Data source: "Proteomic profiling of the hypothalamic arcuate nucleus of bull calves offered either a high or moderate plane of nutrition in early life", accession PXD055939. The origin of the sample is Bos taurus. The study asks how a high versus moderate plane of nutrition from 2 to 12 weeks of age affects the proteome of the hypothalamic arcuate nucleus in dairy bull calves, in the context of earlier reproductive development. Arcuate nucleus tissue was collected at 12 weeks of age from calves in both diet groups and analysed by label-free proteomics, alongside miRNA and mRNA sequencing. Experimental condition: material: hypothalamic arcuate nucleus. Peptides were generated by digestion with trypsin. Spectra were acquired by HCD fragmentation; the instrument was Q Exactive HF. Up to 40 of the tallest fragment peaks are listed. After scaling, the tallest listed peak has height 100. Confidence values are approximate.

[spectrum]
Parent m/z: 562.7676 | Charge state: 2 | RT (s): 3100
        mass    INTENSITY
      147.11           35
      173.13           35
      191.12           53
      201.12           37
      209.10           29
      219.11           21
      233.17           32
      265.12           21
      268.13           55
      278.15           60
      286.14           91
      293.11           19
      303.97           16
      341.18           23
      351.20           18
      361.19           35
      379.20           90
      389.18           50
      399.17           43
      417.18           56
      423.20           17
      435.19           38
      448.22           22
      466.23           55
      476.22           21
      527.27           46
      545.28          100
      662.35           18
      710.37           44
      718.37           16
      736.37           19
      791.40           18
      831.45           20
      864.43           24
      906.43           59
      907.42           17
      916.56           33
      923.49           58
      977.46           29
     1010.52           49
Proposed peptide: FADEAAMLEK
Confidence: 99%
Mods: none; Calculated monoisotopic mass: 1123.5220 Da; Precursor error: -1.2 ppm; Intensity explained: 15%; Bonds covered: 5 of 9; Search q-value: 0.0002; Organism: Bos taurus
Ion assignments: 147.11 is y1; 662.35 is y6; 791.40 is y7; 906.43 is y8; 977.46 is y9; 219.11 is b2; 191.12 is a2